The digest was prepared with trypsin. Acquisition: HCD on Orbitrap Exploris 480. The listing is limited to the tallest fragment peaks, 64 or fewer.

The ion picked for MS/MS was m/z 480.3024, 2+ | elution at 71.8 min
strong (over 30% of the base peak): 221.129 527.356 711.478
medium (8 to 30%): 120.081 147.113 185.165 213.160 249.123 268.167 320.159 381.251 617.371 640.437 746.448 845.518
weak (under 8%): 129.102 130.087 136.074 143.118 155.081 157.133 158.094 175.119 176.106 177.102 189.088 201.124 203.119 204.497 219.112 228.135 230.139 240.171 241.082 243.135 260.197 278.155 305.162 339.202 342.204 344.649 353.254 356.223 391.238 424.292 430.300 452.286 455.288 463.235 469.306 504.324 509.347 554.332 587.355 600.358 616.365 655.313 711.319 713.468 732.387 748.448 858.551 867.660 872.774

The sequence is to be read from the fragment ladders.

Precursor at m/z 480.3024 and 2+, hence neutral mass 958.590 Da.

y ladder, starting at 19.018 for water plus a proton, read from the C-terminus:
y1 147.113: +128.095 = K
y2 260.197: +113.084 = L/I
y4 430.300: +170.103 = a gap, perhaps A + V, or G + L/I
y5 527.356: +97.056 = P
y6 640.437: +113.081 = L/I
y7 711.478: +71.041 = A
y8 858.551: +147.073 = F
Subtract the last y ion from the whole peptide (MH+): 101.05 = T

The b ions, taken from the N-terminus, build up from a proton (1.007):
b2 249.123: +248.116 = a gap, perhaps F + T
b3 320.159: +71.036 = A

These singly charged ions give only part of the sequence: TFALP<170.103>LK. Any L could be I.

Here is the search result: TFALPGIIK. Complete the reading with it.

170.103 Da is GI, whose residues add up to 170.106.
Its calculated mass is 958.585 Da, and the precursor gives 958.590.

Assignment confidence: 99%
Annotated peaks: 147.113 y1 +K, 260.197 y2 +I, 430.300 y4 +GI, 527.356 y5 +P, 640.437 y6 +L, 711.478 y7 +A, 858.551 y8 +F, 249.123 b2 +TF, 320.159 b3 +A, 129.102 y1-H2O, 130.087 y1-NH3, 221.129 a2, 155.081 internal-PG, 219.112 internal-FA, 268.167 internal-LPG, 339.202 internal-ALPG, 381.251 internal-LPGI, 120.081 imm(F)
Probably co-isolated: IVEILLMK, 2+, precursor 479.81. Ions: 213.160 b2, 278.155 y2, 342.204 b3, 391.238 y3, 455.288 b4, 504.324 y4, 746.448 y6, 845.518 y7